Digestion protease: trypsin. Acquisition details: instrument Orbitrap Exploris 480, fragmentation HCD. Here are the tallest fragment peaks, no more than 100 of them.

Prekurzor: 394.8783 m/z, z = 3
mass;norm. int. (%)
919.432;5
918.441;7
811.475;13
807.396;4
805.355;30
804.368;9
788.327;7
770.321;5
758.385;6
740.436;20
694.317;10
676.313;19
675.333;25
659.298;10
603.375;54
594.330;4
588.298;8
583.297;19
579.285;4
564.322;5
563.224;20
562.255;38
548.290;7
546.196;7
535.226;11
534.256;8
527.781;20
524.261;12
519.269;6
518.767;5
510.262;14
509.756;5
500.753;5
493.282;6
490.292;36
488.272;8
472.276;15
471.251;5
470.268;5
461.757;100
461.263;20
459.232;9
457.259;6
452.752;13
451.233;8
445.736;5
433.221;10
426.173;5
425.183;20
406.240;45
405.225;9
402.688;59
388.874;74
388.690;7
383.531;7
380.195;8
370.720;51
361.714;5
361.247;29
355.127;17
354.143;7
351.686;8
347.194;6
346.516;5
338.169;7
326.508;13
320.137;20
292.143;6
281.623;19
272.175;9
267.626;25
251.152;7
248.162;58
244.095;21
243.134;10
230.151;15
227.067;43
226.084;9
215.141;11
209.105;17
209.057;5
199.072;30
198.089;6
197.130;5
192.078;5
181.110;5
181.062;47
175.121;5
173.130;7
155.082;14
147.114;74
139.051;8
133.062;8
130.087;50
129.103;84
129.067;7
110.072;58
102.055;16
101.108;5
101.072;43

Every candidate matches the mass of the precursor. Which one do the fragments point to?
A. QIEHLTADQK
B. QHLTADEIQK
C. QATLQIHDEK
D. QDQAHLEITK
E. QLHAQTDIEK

Selected: D, QDQAHLEITK. Series b and y, matched ions: 2 for A, 2 for B, 2 for C, 12 for D and 2 for E.

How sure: secure, 99%
Ions assigned:
147.114	y(1)
248.162	y(2)
361.247	y(3)
490.292	y(4)
603.375	y(5)
740.436	y(6)
370.720	y(6)^2
811.475	y(7)
406.240	y(7)^2
470.268	y(8)^2
527.781	y(9)^2
244.095	b(2)
129.103	y(1)-18
130.087	y(1)-17
230.151	y(2)-18
472.276	y(4)-18
361.714	y(6)-18^2
461.263	y(8)-18^2
461.757	y(8)-17^2
519.269	y(9)-17^2
226.084	b(2)-18
227.067	b(2)-17
354.143	b(3)-18
355.127	b(3)-17
425.183	b(4)-18
563.224	b(5)-17
281.623	b(5)-18^2
676.313	b(6)-17
338.169	b(6)-18^2
804.368	b(7)-18
805.355	b(7)-17
402.688	b(7)-18^2
918.441	b(8)-17
459.232	b(8)-18^2
509.756	b(9)-18^2
101.072	a(1)
388.874	prec-18^3
181.110	int(AH-28)
197.130	int(IT-18)
209.105	int(AH)
215.141	int(IT)
243.134	int(LE)
251.152	int(HL)
380.195	int(HLE)
451.233	int(AHLE)
493.282	int(HLEI)
101.108	imm(K)
102.055	imm(E)
110.072	imm(H)